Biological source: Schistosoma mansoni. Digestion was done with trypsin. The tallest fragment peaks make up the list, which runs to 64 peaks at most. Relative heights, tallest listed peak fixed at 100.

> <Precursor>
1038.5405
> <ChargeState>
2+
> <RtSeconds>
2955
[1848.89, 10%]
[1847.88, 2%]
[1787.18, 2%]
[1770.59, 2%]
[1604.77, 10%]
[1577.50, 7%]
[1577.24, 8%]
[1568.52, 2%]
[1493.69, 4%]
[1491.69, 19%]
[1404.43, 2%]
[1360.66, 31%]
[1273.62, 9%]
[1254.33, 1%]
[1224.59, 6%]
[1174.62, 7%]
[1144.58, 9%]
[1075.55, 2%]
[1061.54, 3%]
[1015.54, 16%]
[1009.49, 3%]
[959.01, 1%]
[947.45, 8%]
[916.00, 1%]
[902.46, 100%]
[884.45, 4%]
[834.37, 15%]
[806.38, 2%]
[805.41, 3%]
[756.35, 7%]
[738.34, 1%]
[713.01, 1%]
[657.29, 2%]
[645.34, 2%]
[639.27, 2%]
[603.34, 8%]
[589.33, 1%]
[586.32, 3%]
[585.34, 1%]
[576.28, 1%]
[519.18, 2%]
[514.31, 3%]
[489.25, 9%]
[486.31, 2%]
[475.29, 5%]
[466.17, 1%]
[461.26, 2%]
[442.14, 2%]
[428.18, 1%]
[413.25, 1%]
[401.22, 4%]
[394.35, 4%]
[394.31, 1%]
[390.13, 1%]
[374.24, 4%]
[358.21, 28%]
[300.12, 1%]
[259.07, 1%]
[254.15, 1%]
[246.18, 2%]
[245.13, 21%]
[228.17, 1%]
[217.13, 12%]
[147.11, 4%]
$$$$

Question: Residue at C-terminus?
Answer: Lysine, symbol K.

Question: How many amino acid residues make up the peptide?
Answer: The peptide is 19 residues long.

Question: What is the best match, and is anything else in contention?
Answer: VKPFLMSEEIPSDQTGAVK [99%]

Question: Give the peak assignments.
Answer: 147.11 [y1]; 246.18 [y2]; 374.24 [y4]; 475.29 [y5]; 603.34 [y6]; 805.41 [y8]; 902.46 [y9]; 1015.54 [y10]; 1144.58 [y11]; 1273.62 [y12]; 1360.66 [y13]; 1491.69 [y14]; 1604.77 [y15]; 1848.89 [y17]; 228.17 [b2]; 1061.54 [b9]; 1174.62 [b10]; 585.34 [y6-H2O]; 586.32 [y6-NH3]; 884.45 [y9-H2O]; 217.13 [int(PF-CO)]; 245.13 [int(PF)]; 300.12 [int(PSD)]; 358.21 [int(PFL)]; 428.18 [int(PSDQ)]; 486.31 [int(KPFL)]; 489.25 [int(PFLM)]; 576.28 [int(PFLMS)]

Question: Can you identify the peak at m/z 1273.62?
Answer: What appears at m/z 1273.62 is y12, namely the last 12 residues (EEIPSDQTGAVK), charge 1+.